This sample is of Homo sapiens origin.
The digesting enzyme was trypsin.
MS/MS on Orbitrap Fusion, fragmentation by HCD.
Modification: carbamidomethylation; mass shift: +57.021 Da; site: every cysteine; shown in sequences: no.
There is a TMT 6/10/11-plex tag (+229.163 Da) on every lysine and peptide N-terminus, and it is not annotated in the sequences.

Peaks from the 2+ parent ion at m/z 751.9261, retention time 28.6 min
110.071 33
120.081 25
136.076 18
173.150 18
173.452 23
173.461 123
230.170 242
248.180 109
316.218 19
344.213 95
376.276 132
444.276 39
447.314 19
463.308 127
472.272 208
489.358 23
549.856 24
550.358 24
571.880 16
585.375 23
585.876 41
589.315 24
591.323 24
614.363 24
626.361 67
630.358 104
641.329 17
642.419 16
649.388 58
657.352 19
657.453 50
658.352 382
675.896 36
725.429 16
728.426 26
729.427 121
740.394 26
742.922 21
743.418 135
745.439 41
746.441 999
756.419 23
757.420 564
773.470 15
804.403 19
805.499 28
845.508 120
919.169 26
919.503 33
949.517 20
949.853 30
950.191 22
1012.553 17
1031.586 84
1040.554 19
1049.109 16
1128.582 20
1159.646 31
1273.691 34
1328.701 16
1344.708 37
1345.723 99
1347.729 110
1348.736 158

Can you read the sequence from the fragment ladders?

Precursor neutral mass is 1501.838 Da (m/z 751.9261, charge state 2+).

y series from the C-terminal end, starting value H2O + H+ (19.018):
y1 376.276: +357.258 = K(+229.16)
y2 463.308: +87.032 = S
y3 649.388: +186.080 = W
y4 746.441: +97.053 = P
y5 845.508: +99.067 = V
y6 1031.586: +186.078 = W
y7 1159.646: +128.060 = Q
Gap between the last y ion and the whole peptide (MH+): 343.20 = N with the terminal +229.16

Reading the b ions from the N-terminus, with a proton (1.007) as the start:
b1 344.213: +343.206 = N with the terminal +229.16
b2 472.272: +128.059 = Q
b3 658.352: +186.080 = W
b4 757.420: +99.068 = V
b6 1040.554: +283.134 = tentatively P + W, order unknown
Whole peptide (MH+, less water) minus the last b ion: 444.28 = tentatively K(+229.16) + S, order unknown

Matched to NQWVPWSK, 1501.845 Da calc.

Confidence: 90%
Identified fragments: 376.276: y1, 463.308: y2, 649.388: y3, 746.441: y4, 845.508: y5, 1031.586: y6, 1159.646: y7, 344.213: b1, 472.272: b2, 658.352: b3, 757.420: b4, 1040.554: b6, 728.426: y4-H2O, 641.329: b3-NH3, 740.394: b4-NH3, 316.218: a1, 444.276: a2, 630.358: a3, 729.427: a4, 1012.553: a6, 742.922: precursor-H2O++, 743.418: precursor-NH3++, 230.170: whole tag